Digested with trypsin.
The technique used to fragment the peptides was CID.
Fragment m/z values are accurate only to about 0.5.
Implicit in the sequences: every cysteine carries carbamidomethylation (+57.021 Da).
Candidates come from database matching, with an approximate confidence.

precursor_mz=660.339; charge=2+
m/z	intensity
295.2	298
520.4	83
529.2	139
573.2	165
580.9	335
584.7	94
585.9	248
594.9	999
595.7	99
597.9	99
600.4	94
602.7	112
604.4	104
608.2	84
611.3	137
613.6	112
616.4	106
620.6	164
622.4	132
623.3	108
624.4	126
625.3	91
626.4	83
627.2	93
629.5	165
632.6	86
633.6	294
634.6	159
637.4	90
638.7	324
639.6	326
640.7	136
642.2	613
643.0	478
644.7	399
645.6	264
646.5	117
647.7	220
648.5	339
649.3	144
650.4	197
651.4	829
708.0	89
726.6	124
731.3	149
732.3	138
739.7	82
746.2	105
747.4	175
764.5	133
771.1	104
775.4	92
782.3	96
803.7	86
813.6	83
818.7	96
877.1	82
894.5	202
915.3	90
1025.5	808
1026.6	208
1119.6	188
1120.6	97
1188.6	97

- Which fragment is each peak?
  y2 (295.2), y4 (573.2), y7 (915.3), y9 (1119.6), b5 (520.4), b6 (648.5), b7 (747.4), b8 (894.5), b9 (1025.5), b10 (1188.6), b10^2 (594.9), p-18^2 (651.4), b6 isotope (649.3), b9 isotope (1026.6), y9 isotope (1120.6)

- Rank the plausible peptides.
  SLGFDKVFMYL
Certainty: almost certain, 99%

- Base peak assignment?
  The peak at m/z 594.9 is b10^2: the first 10 residues (SLGFDKVFMY), charge 2+.

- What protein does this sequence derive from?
  Uromodulin (UMOD, P07911), residues 351 to 361.